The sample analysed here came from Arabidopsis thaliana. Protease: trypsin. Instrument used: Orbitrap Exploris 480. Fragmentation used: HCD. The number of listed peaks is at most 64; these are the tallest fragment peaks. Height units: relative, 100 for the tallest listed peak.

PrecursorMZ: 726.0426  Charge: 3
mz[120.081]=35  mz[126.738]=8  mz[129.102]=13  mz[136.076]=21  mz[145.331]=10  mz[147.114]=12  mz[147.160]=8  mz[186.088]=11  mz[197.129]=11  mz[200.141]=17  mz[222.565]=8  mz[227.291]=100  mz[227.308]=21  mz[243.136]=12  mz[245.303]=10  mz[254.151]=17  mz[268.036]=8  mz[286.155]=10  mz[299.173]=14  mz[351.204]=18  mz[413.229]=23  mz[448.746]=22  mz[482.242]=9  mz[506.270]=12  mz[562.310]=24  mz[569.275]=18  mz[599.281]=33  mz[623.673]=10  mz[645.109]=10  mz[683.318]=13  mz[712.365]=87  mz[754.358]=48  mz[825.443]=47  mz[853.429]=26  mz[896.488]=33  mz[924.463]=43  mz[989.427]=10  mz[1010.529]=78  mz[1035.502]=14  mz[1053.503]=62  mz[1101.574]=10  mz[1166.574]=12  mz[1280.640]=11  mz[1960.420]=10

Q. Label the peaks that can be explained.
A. 147.114 y1 | 351.204 y3 | 482.242 y4 | 569.275 y5 | 683.318 y6 | 754.358 y7 | 853.429 y8 | 924.463 y9 | 1053.503 y10 | 1166.574 y11 | 1280.640 y12 | 286.155 b2 | 599.281 b5 | 712.365 b6 | 825.443 b7 | 413.229 b7++ | 896.488 b8 | 448.746 b8++ | 1010.529 b9 | 562.310 b10++ | 129.102 y1-H2O | 1035.502 y10-H2O | 186.088 int. AN | 243.136 int. EI | 299.173 int. IAN | 120.081 imm. F

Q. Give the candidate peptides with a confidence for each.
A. REPSEIIANIEAVANSMGFK [near certain]

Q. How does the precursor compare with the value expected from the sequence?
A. Computed m/z 726.0404, giving +3.0 ppm error.

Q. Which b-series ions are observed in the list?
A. b2, b5, b6, b7, b8, b9 and b10.

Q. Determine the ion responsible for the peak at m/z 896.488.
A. m/z: 896.488 | Ion: b8 | Description: the first 8 residues (REPSEIIA), charge 1+

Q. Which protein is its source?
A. CBL-interacting serine/threonine-protein kinase 24 (CIPK24, Q9LDI3), residues 345 to 364 (not unique: other genes encoding it, 2).